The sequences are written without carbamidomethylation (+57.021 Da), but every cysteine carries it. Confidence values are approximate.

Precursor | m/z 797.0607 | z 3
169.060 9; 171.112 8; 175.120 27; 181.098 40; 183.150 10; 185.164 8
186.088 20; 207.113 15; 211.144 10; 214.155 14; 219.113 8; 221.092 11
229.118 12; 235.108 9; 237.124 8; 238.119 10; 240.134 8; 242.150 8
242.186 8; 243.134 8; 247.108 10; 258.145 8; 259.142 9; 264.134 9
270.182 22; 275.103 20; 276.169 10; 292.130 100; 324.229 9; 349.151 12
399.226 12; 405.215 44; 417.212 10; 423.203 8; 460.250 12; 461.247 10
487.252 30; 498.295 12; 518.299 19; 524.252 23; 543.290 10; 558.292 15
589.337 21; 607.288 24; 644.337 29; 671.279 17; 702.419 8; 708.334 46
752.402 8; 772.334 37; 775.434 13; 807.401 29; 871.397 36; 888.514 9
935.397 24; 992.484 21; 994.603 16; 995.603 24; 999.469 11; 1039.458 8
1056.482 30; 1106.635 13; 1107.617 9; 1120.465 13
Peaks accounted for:
175.120 y(1)
276.169 y(2)
423.203 y(3)
524.252 y(4)
671.279 y(5)
772.334 y(6)
935.397 y(7)
1120.465 y(9)
292.130 b(2)
405.215 b(3)
518.299 b(4)
775.434 b(6)
888.514 b(7)
1106.635 b(9)
259.142 y(2)-NH3
460.250 y(4)-CH4SO
607.288 y(5)-CH4SO
708.334 y(6)-CH4SO
871.397 y(7)-CH4SO
1056.482 y(9)-CH4SO
275.103 b(2)-NH3
264.134 a(2)
349.151 int(YGQ)
Proposed sequence: YQIIKELFAYGQYTM(ox)TM(ox)TR - 99%
Monoisotopic mass: 2388.1494 Da
Bond coverage: 14 of 18
From protein: Putative Vitamin B12 transporter BtuB (NITMOv2_1830, A0A0K2GBC1)
Position in protein: 546-564
Residues whose order the peaks leave open: Y1-Q2, K5-E6, F8-A9, G11-Q12

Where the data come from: The sample was taken from Nitrospira moscoviensis. Experimental condition: strain: M-1; genome: NZ_CP011801.1; material: cells; medium: NOB mineral salts medium with nitrite; setting: membrane bioreactor, steady state; extract: membrane protein fraction (DDM solubilised). Digestion: trypsin. The spectra were recorded on Q Exactive.